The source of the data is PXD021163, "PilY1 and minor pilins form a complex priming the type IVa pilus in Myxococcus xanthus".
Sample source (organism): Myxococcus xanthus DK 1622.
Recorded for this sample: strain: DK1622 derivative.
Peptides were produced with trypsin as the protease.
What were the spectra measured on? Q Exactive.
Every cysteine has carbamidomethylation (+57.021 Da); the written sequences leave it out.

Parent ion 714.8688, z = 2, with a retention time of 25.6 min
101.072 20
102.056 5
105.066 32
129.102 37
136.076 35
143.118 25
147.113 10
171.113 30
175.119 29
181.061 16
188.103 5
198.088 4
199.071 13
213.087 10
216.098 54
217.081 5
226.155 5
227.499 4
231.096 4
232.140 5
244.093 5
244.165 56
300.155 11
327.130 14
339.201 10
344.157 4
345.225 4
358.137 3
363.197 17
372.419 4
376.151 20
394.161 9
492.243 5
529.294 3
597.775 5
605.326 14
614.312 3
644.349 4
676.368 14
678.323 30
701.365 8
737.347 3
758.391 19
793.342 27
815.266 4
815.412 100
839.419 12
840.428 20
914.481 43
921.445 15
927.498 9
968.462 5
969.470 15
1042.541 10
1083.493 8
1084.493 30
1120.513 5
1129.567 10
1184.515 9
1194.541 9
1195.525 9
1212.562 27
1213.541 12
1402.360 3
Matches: {"GLESQVGGGGAGNAVR": "high, 90%"}
Mass error: +7.9 ppm; Cleavages seen: 10 of 15; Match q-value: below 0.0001; From protein: histidine kinase (MXAN_0720, Q1DED5); Order taken from the database: G1-L2, G10-N13, A14-V15
Ions assigned:
101.072 20 imm. Q
102.056 5 imm. E
105.066 32 ?
129.102 37 ?
136.076 35 ?
143.118 25 a2
147.113 10 ?
171.113 30 b2
175.119 29 y1
181.061 16 ?
188.103 5 ?
198.088 4 ?
199.071 13 ?
213.087 10 ?
216.098 54 ?
217.081 5 ?
226.155 5 ?
227.499 4 ?
231.096 4 ?
232.140 5 ?
244.093 5 ?
244.165 56 ?
300.155 11 b3
327.130 14 ?
339.201 10 ?
344.157 4 ?
345.225 4 y3
358.137 3 ?
363.197 17 ?
372.419 4 ?
376.151 20 ?
394.161 9 ?
492.243 5 ?
529.294 3 ?
597.775 5 ?
605.326 14 ?
614.312 3 b6
644.349 4 y7
676.368 14 ?
678.323 30 ?
701.365 8 y8
737.347 3 ?
758.391 19 y9
793.342 27 ?
815.266 4 ?
815.412 100 y10
839.419 12 ?
840.428 20 ?
914.481 43 y11
921.445 15 ?
927.498 9 ?
968.462 5 ?
969.470 15 ?
1042.541 10 y12
1083.493 8 ?
1084.493 30 b13
1120.513 5 ?
1129.567 10 y13
1184.515 9 ?
1194.541 9 ?
1195.525 9 ?
1212.562 27 ?
1213.541 12 ?
1402.360 3 ?
Probable co-eluting peptide: SQQDEYALESTR [z=2] - b2 216.098, b3 344.157, y3 363.197, y4 492.243, y5 605.326, y8 968.462, y9 1083.493